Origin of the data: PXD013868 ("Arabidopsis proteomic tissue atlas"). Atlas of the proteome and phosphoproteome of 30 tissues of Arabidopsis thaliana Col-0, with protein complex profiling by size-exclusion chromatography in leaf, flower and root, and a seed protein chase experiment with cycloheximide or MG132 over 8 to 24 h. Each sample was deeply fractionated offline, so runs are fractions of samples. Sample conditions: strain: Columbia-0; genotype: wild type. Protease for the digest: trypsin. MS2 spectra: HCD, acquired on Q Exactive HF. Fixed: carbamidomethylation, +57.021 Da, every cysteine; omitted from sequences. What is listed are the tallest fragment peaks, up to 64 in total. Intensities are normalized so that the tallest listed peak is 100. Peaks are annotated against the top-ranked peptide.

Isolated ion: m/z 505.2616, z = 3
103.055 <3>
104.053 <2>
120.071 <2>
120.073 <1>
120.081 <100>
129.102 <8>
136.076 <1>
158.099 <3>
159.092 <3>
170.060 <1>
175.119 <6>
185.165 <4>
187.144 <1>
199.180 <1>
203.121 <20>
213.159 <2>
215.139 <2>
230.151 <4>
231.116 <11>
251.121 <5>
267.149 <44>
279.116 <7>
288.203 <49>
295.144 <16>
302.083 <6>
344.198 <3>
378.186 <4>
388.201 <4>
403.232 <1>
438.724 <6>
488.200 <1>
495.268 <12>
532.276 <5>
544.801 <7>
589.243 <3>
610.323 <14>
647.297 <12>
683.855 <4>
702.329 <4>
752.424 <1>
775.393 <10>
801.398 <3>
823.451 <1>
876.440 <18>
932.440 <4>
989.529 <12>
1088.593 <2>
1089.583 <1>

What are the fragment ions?
immonium M at 104.05; immonium F at 120.08; y1 at 175.12; int. VL-CO at 185.17; int. LT-CO at 187.14; int. MV-CO at 203.12; int. VL at 213.16; int. LT at 215.14; int. TK at 230.15; int. MV at 231.12; int. FM-CO at 251.12; a2 at 267.15; int. FM at 279.12; y2 at 288.20; b2 at 295.14; int. MVL at 344.20; int. FMV at 378.19; y6++ at 388.20; y3 at 403.23; y7++ at 438.72; int. KDED at 488.20; y8++ at 495.27; y4 at 532.28; y9++ at 544.80; y10++ at 610.32; y5 at 647.30; y11++ at 683.86; y6 at 775.39; y7 at 876.44; y8 at 989.53; y9 at 1088.59

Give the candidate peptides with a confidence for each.
FFMVLTKDEDLR
Confidence: 0.99

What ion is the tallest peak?
That peak, m/z 120.081, is immonium F: the immonium ion of phenylalanine.

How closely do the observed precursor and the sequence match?
The error is -1.1 ppm, given a calculated m/z of 505.2622.